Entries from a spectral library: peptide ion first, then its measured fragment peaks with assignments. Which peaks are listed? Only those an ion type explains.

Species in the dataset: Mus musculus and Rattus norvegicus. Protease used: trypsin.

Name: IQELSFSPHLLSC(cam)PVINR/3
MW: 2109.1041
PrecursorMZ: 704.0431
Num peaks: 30
110.071 20 imm. H
120.080 33 imm. F
175.118 29 y1
201.122 12 internal LS
225.123 42 b2-NH3
235.120 35 internal PH
242.149 100 b2
258.107 25 internal QE
289.160 12 y2
310.211 17 internal PVI
354.164 14 b3-NH3
371.191 48 b3
402.246 12 y3
598.367 48 y5
604.832 37 y10++
653.356 73 y11++
696.873 22 y12++
758.393 28 y6
770.401 15 y13++
813.924 40 y14++
845.427 85 y7
870.462 46 y15++
925.980 32 y16-H2O++
934.985 63 y16++
958.512 98 y8
990.499 26 y17-NH3++
1071.595 56 y9
1208.652 19 y10
1305.706 57 y11
1392.734 14 y12
Conf.: very high, 99%